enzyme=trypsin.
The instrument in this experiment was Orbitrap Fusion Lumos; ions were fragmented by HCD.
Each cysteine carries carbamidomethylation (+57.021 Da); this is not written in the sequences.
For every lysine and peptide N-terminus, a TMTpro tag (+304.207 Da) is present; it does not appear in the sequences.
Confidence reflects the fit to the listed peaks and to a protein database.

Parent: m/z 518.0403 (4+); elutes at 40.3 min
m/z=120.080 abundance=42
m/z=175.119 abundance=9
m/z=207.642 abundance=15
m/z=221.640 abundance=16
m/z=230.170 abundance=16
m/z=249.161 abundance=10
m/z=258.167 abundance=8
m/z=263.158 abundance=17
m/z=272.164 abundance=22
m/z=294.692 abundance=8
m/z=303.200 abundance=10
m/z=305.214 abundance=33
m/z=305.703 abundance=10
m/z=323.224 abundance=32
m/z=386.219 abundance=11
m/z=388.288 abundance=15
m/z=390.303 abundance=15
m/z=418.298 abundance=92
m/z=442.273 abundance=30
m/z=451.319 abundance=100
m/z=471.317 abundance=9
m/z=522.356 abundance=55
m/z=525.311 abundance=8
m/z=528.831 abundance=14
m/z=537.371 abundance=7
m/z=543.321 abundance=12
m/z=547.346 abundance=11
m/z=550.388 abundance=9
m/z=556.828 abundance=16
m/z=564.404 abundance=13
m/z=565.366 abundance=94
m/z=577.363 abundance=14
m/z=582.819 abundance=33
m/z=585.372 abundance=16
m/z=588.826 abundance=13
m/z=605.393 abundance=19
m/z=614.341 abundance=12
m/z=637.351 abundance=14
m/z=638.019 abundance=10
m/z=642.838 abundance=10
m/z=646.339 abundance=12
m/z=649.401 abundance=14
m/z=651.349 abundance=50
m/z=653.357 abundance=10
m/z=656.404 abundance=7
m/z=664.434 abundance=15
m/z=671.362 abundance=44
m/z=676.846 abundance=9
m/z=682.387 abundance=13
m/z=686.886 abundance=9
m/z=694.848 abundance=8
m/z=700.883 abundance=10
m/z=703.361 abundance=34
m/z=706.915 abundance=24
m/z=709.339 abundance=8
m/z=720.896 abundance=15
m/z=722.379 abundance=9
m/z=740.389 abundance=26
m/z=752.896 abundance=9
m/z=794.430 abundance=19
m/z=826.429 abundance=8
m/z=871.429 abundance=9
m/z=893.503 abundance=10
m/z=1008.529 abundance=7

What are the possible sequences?
  IFVNDDRHVM[Oxidation]AK (confidence 99%)

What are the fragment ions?
451.319 is y(1) | 565.366 is b(2) | 418.298 is b(1) | 522.356 is y(2) | 651.349 is b(8)(2+) | 671.362 is y(9)-CH4SO(2+) | 120.080 is imm F | 703.361 is y(9)(2+) | 305.214 is whole tag | 582.819 is b(7)(2+) | 794.430 is y(11)-CH4SO(2+) | 605.393 is y(3)-CH4SO | 556.828 is y(7)-CH4SO(2+) | 664.434 is b(3) | 720.896 is y(10)-CH4SO(2+) | 390.303 is a(1) | 588.826 is y(7)(2+) | 646.339 is y(8)(2+) | 614.341 is y(8)-CH4SO(2+) | 893.503 is b(5) | 642.838 is b(8)-NH3(2+) | 700.883 is b(9)(2+) | 752.896 is y(10)(2+) | 694.848 is y(9)-NH3(2+) | 826.429 is y(11)(2+) | 537.371 is a(2) | 1008.529 is b(6)

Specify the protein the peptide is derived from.
Interleukin enhancer-binding factor 3 (ILF3, Q12906), residues 6 to 17.

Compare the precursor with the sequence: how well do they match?
A theoretical m/z of 518.0419 puts the error at -3.1 ppm.